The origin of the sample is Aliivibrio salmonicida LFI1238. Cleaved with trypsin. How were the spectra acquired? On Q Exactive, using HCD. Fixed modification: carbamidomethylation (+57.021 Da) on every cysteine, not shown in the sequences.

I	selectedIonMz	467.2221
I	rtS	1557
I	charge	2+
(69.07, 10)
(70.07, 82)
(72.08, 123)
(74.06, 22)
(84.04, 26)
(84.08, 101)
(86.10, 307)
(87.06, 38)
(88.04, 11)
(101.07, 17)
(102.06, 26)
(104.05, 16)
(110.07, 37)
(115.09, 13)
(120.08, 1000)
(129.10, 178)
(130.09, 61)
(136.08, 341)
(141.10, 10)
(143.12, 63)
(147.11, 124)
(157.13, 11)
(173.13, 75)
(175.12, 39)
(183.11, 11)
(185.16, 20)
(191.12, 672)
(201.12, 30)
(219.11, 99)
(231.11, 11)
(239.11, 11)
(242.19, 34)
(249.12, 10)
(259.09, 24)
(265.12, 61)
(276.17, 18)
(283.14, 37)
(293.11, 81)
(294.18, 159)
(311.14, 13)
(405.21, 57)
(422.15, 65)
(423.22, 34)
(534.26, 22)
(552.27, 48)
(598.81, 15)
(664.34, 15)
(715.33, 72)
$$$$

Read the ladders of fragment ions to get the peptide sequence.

The precursor, m/z 467.2221 with charge state 2+, has neutral mass 932.430 Da.

Beginning at water plus a proton (19.018), read the y ions from the C-terminus:
y1 147.11: +128.09 = K
y2 294.18: +147.07 = F
y3 423.22: +129.04 = E
y4 552.27: +129.05 = E
y5 715.33: +163.06 = Y
From the last y ion up to MH+: 218.11 = perhaps A + F (order unknown)

That gives [218.11 Da]YEEFK; these steps do not settle the rest.

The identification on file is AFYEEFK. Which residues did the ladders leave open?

218.11 = AF (calculated 218.106)
Its calculated mass is 932.428 Da, and the precursor gives 932.430.

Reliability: very strong, 99%
Identified fragments: imm E-H2O at 84.04; imm K-NH3 at 84.08; imm E at 102.06; imm F at 120.08; y1-H2O at 129.10; y1-NH3 at 130.09; imm Y at 136.08; y1 at 147.11; a2 at 191.12; b2 at 219.11; internal-EE at 259.09; internal-YE-CO at 265.12; y2-H2O at 276.17; internal-FY-CO at 283.14; internal-YE at 293.11; y2 at 294.18; internal-FY at 311.14; y3-H2O at 405.21; internal-YEE at 422.15; y3 at 423.22; y4-H2O at 534.26; y4 at 552.27; y5 at 715.33